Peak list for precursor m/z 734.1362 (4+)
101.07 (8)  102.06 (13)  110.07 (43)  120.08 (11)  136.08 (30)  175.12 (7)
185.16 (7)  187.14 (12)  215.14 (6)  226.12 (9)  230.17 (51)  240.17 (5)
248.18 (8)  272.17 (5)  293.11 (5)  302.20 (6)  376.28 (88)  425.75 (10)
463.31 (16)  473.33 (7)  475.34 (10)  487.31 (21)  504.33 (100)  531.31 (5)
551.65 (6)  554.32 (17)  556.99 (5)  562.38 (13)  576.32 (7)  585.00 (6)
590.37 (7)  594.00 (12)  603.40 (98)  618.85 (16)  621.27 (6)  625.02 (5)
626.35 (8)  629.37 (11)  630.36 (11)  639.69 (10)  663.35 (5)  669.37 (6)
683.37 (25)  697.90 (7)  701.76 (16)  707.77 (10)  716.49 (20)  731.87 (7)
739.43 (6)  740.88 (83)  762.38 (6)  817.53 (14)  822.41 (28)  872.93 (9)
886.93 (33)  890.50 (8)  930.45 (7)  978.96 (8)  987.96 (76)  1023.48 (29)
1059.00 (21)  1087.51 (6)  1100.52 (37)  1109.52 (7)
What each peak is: 504.33 y(2)+, 603.40 y(3)+, 376.28 y(1)+, 740.88 b(10)++, 987.96 b(14)++, 230.17 tag ion, 1100.52 b(17)-H2O++, 886.93 b(12)++, 136.08 immonium Y, 1023.48 b(15)++, 822.41 b(11)++, 683.37 b(9)++, 487.31 y(2)-NH3+, 1059.00 b(16)++, 716.49 y(4)+, 554.32 b(7)++, 618.85 b(8)++, 817.53 y(5)+, 102.06 immonium E, 187.14 internal TI-CO, 101.07 immonium Q, 978.96 b(14)-H2O++, 731.87 b(10)-H2O++, 930.45 b(13)++, 1109.52 b(17)++, 576.32 b(4)+, 215.14 internal TI, 302.20 y(3)++, 293.11 internal YE, 663.35 b(5)+
ID: [+229.1629]-TGSTSSK[+229.1629]EEDYESDAATIVQK[+229.1629] (confidence 0.99)
Monoisotopic mass: 2932.5122 Da; Mass error: +1.2 ppm; Share of listed intensity explained: 73%; Bond coverage: 16 of 20; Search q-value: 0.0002; Observed mass: 2932.516 Da

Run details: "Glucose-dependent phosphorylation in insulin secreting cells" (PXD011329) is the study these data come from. organism=Rattus norvegicus. Conditions of this sample: strain: INS-1E; material: cell lysate; medium: Krebs-Ringer bicarbonate HEPES buffer; extract: TiO2 phosphopeptide-enriched; multiplexed conditions: high glucose 16.7 mM and low glucose 2.5 mM at 5, 30 and 60 min. The protease used was trypsin. Spectrometer: LTQ Orbitrap Elite.